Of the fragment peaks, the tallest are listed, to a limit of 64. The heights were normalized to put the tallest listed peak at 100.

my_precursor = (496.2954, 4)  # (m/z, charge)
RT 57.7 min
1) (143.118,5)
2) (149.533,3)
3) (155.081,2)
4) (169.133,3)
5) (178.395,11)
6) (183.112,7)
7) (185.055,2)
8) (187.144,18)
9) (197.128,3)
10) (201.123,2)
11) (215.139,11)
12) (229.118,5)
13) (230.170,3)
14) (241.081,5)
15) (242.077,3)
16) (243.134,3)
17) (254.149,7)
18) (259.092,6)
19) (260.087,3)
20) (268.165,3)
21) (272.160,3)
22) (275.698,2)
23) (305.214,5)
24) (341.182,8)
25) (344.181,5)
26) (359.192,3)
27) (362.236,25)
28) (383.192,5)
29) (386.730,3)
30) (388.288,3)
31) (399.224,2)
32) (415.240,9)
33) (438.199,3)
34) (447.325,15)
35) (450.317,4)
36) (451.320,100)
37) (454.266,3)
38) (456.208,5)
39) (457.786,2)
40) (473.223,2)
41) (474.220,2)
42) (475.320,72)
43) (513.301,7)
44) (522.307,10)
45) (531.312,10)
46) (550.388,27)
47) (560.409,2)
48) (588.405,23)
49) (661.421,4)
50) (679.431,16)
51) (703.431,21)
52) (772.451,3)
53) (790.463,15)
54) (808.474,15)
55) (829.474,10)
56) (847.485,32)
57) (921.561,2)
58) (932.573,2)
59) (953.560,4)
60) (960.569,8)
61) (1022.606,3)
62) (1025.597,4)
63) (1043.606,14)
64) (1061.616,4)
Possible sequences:
1. (tmtpro)-GLLDSGITIEEVK(tmtpro) | 0.99
Theoretical neutral mass: 1981.1593 Da
Mass error: -3.4 ppm
Intensity explained: 80%
Backbone bonds with an ion: 12 of 12
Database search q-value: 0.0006
Taxon: Saccharomyces cerevisiae
Residues whose order the peaks leave open: none
Fragment ions: internal IT-CO 187.144, internal IT-H2O 197.128, internal LD-CO 201.123, internal IT 215.139, internal LD 229.118, internal EE-H2O 241.081, internal DSG-H2O 242.077, internal IE 243.134, internal GIT-H2O 254.149, internal EE 259.092, internal DSG 260.087, internal GIT 272.160, y2 2+ 275.698, cleaved tag 305.214, internal TIE 344.181, internal SGIT 359.192, b1 362.236, a2 447.325, y1 451.320, internal TIEE 473.223, b2 475.320, y2 550.388, a3 560.409, b3 588.405, y3-H2O 661.421, y3 679.431, b4 703.431, b5-H2O 772.451, b5 790.463, y4 808.474, b6-H2O 829.474, b6 847.485, y5 921.561, a7 932.573, b7 960.569, y6 1022.606, b8-H2O 1043.606, b8 1061.616

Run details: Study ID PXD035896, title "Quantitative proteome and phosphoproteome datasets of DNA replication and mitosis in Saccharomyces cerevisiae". The sample derives from Saccharomyces cerevisiae. Experimental condition: strain: W303; material: cells; genotype: wild type; medium: YEPD (yeast extract, peptone, glucose); method: TMT isobaric labelling. Proteolysis was carried out with trypsin. For these spectra the fragmentation method was HCD.